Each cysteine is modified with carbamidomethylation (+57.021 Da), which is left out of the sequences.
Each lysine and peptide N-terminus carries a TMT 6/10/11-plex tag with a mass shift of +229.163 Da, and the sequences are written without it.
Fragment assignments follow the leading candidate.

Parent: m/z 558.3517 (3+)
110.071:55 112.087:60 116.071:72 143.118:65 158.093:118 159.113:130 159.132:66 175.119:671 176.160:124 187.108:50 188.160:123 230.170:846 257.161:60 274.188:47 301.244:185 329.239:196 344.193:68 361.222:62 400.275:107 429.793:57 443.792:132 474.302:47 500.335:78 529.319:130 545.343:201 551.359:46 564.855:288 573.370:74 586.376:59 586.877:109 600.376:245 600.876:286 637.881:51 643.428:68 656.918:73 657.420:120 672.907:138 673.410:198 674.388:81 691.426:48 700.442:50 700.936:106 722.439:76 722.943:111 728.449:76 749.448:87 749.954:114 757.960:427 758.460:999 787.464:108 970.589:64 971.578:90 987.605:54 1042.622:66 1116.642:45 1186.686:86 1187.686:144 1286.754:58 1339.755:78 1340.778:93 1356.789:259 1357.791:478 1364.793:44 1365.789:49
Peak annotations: 175.119 [y1+ +R], 274.188 [y2+ +V], 361.222 [y3+ +S], 474.302 [y4+ +L], 545.343 [y5+ +A], 674.388 [y6+ +E], 787.464 [y7+ +L], 672.907 [y10++ +AEK], 329.239 [b1+ +V], 400.275 [b2+ +A], 529.319 [b3+ +E], 443.792 [b4++ +K], 500.335 [b5++ +L], 564.855 [b6++ +E], 600.376 [b7++ +A], 656.918 [b8++ +L], 700.442 [b9++ +S], 158.093 [y1-NH3+], 257.161 [y2-NH3+], 344.193 [y3-NH3+], 691.426 [b9-H2O++], 301.244 [a1+], 112.087 [imm R-NH3], 230.170 [cleaved tag], 600.876 [b7++ isotope], 673.410 [y10++ isotope]
Likeliest peptide: VAEKLEALSVR - high, 99%
Molecular formula: C69[13C]8H135N17[15N]2O21 | Calculated monoisotopic mass: 1672.0289 Da | Error: +2.6 ppm | Share of listed intensity explained: 48% | Protein match: Ran-specific GTPase-activating protein (Ranbp1, P34022) | Organism: Mus musculus

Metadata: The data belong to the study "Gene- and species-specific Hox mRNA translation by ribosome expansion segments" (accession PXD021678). The sample was prepared from Mus musculus. The study asks how a stem-loop in the 5' UTR of mouse Hoxa9 mRNA recruits ribosomes through rRNA expansion segment ES9S. RNA-protein complexes were pulled down with 4xS1m-aptamer fusion RNAs (Hoxa9 elements P3 and P4 in C3H/10T1/2 cell lysate; Hoxa9 IRES180 and an unrelated viral IRES in E11.5 embryo lysate) against an aptamer-only control, and quantified by TMT 6plex. Experimental condition: strain: C3H/10T1/2; material: cell lysate; extract: 4xS1m aptamer RNA pulldown, RNase A eluate. Cleavage enzyme: trypsin. Instrument and fragmentation method: LTQ Orbitrap Elite, HCD.